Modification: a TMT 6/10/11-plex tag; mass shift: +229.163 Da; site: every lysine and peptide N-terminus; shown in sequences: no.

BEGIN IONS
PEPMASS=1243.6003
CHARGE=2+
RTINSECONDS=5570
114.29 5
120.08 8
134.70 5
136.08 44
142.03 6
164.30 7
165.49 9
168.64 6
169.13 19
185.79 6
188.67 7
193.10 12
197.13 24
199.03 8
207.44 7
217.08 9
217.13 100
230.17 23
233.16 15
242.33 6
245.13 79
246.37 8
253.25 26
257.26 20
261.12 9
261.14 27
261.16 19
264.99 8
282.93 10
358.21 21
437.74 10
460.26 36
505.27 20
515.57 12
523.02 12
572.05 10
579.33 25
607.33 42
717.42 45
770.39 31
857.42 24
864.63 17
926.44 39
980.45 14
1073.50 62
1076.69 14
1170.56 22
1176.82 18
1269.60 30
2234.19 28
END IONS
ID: ETFYSSEPVIGYTDYPFLE - 0.99
Modifications: only the fixed ones; Elemental formula: C115[13C]4H165N20[15N]O37; Monoisotopic mass: 2485.1780 Da; Precursor mass error: +3.2 ppm; Share of listed intensity explained: 40%; Bond coverage: 8 of 18; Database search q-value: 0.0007; Source protein: 12-oxophytodienoate reductase 11 (PsOPR4, Q76FR8); Location: 344-362; Protein's organism: Pisum sativum; Neutral mass: 2485.186 Da; Order not fixed by the main ion series: E1-T2, S6-E7, V9-Y15, P16-F17, L18-E19
Annotated peaks: 261.14 = y2, 505.27 = y4, 460.26 = b2, 607.33 = b3, 770.39 = b4, 857.42 = b5, 1073.50 = b7, 1170.56 = b8, 926.44 = b6-H2O, 579.33 = a3, 358.21 = int PFL, 120.08 = immonium F, 136.08 = immonium Y, 230.17 = whole tag

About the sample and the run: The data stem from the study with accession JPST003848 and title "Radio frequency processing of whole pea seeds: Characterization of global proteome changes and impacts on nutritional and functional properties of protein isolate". This one is from Lathyrus oleraceus subsp. oleraceus. Protein cleavage by trypsin. Tandem mass spectra were obtained on Q Exactive.